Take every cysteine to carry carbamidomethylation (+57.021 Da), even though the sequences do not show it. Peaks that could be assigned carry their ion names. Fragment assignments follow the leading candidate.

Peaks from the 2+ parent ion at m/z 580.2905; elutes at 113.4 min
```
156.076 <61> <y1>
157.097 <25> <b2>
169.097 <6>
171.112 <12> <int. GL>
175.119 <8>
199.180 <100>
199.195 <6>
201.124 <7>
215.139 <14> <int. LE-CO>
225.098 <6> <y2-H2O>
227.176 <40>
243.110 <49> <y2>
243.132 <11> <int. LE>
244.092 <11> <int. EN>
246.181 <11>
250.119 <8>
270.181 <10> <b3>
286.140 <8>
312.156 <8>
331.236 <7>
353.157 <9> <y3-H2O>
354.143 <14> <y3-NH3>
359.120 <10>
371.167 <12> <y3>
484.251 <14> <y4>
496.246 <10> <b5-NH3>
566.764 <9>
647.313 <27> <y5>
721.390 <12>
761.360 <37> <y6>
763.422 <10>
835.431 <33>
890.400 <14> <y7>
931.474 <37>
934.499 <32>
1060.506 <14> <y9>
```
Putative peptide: VGLENYLQSH
Estimated probability: 0.99
Alternative assignments: none
Calculated monoisotopic mass: 1158.5669 Da | Error: -0.4 ppm | Explained intensity: 50% | Source protein: Bacterioferritin BfrB (bfrB, Q9HY79) | Residues: 144-153 | Species: Pseudomonas aeruginosa

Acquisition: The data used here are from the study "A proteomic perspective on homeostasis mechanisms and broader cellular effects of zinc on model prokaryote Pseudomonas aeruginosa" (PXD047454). The origin of the sample is Pseudomonas aeruginosa PAO1. Sample details: material: cells; medium: M9 minimal medium; time: 16 h (mid-log phase). For digestion, trypsin was used. MS instrument: Q Exactive.